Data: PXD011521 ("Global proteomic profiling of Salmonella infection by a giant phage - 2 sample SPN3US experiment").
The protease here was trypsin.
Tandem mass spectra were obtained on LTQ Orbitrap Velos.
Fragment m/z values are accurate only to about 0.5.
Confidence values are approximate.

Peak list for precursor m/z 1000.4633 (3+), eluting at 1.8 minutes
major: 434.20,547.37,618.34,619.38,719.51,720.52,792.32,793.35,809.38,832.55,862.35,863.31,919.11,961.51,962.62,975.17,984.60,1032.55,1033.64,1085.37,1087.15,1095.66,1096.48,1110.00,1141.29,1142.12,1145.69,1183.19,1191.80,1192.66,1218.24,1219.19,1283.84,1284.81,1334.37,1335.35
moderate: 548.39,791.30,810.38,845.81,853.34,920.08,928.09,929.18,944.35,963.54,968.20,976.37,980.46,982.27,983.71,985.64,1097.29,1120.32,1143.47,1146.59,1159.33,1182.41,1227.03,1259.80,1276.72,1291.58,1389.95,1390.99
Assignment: ADNTM(+15.99)FIGNDPVTDDTMIAELTALTEGK
ID confidence: 0.99
Molecular formula: C126H203N31O49S2 | Calculated monoisotopic mass: 2998.3787 Da | Error: -3.6 ppm | Cleavages seen: 14 of 27 | Measured neutral mass: 2998.368 Da | Order not fixed by the main ion series: A1-I7, G8-N9, P11-V12, T13-T16, E26-K28
Fragment matches:
434.20 y4
547.37 y5
618.34 y6
719.51 y7
832.55 y8
961.51 y9
1032.55 y10
1145.69 y11
1276.72 y12
809.38 b7
980.46 b9
1095.66 b10
1291.58 b12
862.35 b16++
928.09 b17++
984.60 b18++
1141.29 b21++
1191.80 b22++
1227.03 b23++
1283.84 b24++
1334.37 b25++
1259.80 y12-NH3
791.30 b7-H2O
919.11 b17-H2O++
1218.24 b23-H2O++
619.38 y6 isotope
720.52 y7 isotope
810.38 b7 isotope
962.62 y9 isotope
1033.64 y10 isotope
1096.48 b10 isotope
1146.59 y11 isotope